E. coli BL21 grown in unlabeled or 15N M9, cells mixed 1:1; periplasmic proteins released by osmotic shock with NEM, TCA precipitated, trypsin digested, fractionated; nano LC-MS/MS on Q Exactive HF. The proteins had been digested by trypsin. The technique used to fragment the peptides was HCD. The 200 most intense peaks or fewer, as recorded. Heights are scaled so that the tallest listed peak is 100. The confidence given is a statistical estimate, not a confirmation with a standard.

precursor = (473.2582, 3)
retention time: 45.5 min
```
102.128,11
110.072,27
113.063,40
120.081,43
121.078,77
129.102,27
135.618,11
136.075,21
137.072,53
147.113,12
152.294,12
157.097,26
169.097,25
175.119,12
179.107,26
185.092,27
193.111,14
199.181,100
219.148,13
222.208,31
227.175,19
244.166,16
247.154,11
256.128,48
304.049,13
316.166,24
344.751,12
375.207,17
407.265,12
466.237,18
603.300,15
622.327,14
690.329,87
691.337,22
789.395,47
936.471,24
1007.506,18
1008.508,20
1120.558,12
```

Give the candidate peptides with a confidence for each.
ILSPAFVSHYAGR
Estimated probability: 0.99

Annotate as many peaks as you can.
imm H = 110.072 | imm F = 120.081 | imm Y = 136.075 | int(SP-28) = 157.097 | int(PA) = 169.097 | y1 = 175.119 | int(SP) = 185.092 | a2 = 199.181 | b2 = 227.175 | int(SPA) = 256.128 | int(PAF) = 316.166 | y4 = 466.237 | y5 = 603.300 | b12^2+ = 622.327 | y6 = 690.329 | y6 13C = 691.337 | y7 = 789.395 | y8 = 936.471 | y9 = 1007.506 | y9 13C = 1008.508

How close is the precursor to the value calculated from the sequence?
Calculated m/z: 473.2577; error: +1.0 ppm.

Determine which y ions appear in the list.
y1, y4, y5, y6, y7, y8 and y9.

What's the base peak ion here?
The signal at m/z 199.181 is annotated a2: the first 2 residues (IL), charge 1+, minus CO.